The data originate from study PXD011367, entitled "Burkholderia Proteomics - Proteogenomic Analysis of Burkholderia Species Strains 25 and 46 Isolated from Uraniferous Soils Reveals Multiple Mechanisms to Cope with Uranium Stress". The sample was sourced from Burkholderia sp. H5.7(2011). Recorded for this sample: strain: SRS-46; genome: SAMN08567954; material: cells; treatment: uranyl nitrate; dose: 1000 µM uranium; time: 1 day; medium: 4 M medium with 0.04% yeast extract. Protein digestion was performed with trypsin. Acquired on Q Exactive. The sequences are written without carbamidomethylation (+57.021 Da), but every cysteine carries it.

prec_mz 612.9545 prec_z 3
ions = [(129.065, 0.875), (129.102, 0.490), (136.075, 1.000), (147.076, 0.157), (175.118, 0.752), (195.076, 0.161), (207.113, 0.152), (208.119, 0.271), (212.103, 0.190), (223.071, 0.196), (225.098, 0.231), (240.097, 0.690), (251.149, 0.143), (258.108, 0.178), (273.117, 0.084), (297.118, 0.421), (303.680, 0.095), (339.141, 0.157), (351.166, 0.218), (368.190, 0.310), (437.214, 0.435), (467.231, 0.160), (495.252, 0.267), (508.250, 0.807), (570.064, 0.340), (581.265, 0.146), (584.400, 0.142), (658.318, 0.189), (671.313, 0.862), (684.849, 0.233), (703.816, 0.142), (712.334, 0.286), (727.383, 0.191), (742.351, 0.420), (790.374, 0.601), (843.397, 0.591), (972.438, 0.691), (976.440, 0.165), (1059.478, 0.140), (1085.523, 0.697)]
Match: EQGVNSHLETAYAFDR (confident)
PTMs: none
Calculated mass: 1835.8438 Da
Mass error: -1.2 ppm
Share of listed intensity explained: 66%
Cleavages seen: 10 of 15
Observed mass: 1835.842 Da
Order not fixed by the main ion series: E1-Q2, G3-V4, N5-H7, F14-D15
Peaks accounted for: 175.118 [y1]; 437.214 [y3]; 508.250 [y4]; 671.313 [y5]; 742.351 [y6]; 843.397 [y7]; 972.438 [y8]; 1085.523 [y9]; 712.334 [y12²⁺]; 790.374 [y14²⁺]; 258.108 [b2]; 273.117 [y2-NH3]; 703.816 [y12-NH3²⁺]; 240.097 [b2-H2O]; 297.118 [b3-H2O]; 976.440 [b9-H2O]; 225.098 [int SH]; 251.149 [int HL]; 339.141 [int NSH]; 136.075 [immonium Y]